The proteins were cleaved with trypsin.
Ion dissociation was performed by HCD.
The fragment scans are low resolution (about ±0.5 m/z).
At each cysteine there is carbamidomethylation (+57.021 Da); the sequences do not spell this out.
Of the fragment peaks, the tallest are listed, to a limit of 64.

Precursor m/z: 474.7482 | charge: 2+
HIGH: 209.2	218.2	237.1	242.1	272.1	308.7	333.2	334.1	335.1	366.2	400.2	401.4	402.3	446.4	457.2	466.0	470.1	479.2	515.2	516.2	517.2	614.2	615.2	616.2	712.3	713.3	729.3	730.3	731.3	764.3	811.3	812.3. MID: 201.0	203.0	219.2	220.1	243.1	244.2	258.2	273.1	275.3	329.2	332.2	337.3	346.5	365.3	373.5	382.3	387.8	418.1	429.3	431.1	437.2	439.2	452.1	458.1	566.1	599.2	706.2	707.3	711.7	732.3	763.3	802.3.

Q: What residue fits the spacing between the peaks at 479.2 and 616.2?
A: Gap 137.0: histidine (H), residue mass 137.1.

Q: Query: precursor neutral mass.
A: Neutral mass = 2 × (m/z − 1.00728) = 947.482 Da.

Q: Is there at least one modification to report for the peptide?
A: No, there is none to report.

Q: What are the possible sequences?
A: HVLEHGEK, firm

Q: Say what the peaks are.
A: y6 = 712.3 | a2 = 209.2 | b2 = 237.1 | precursor-H2O^2 = 466.0 | y3 = 333.2 | y7 = 811.3 | y6 M+1 = 713.3 | b5 = 616.2 | y4 = 470.1 | y7 M+1 = 812.3 | b4 = 479.2 | y5 = 599.2 | b3-H2O = 332.2 | b7 = 802.3

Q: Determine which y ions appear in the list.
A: y3, y4, y5, y6 and y7.

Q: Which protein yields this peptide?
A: Thymidylate synthase 2 (thyA2, P11044), residues 10 to 17.